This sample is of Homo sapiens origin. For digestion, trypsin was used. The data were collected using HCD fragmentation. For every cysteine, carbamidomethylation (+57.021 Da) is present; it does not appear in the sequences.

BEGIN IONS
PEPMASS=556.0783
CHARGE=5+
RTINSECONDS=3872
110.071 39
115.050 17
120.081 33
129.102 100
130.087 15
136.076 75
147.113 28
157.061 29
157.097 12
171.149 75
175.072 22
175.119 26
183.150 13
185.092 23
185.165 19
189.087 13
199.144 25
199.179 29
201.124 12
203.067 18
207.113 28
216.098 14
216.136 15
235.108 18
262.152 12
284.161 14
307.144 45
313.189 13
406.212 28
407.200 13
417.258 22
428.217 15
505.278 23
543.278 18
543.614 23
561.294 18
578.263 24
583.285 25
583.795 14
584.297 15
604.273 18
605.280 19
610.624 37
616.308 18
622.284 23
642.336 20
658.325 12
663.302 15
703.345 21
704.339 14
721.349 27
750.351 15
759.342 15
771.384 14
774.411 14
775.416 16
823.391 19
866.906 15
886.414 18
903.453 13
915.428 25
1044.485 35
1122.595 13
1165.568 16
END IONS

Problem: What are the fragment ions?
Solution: imm. H 110.071, y1-H2O 129.102, y1-NH3 130.087, imm. Y 136.076, y1 147.113, internal PS-CO 157.097, internal VV-CO 171.149, internal PS 185.092, internal TS 189.087, internal VV 199.144, a2 207.113, internal SQ 216.098, internal SK 216.136, b2 235.108, y2 307.144, internal PSK 313.189, y3 406.212, b4 407.200, internal PSKD 428.217, y4 505.278, y15^3+ 578.263, b6-H2O 604.273, y16^3+ 610.624, b6 622.284, y5 642.336, internal PSKDVM 658.325, b7-H2O 703.345, b7 721.349, y13^2+ 759.342, y6 771.384, y14^2+ 823.391, y15^2+ 866.906, y7 886.414, y16^2+ 915.428, y9 1044.485

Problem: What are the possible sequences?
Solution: YAATSQVLLPSKDVMQGTDEHVVCK
ID confidence: almost certain, 99%

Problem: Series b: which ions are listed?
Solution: b2, b4, b6 and b7.

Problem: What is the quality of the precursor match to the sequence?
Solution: The error is -0.7 ppm relative to the theoretical m/z of 556.0787.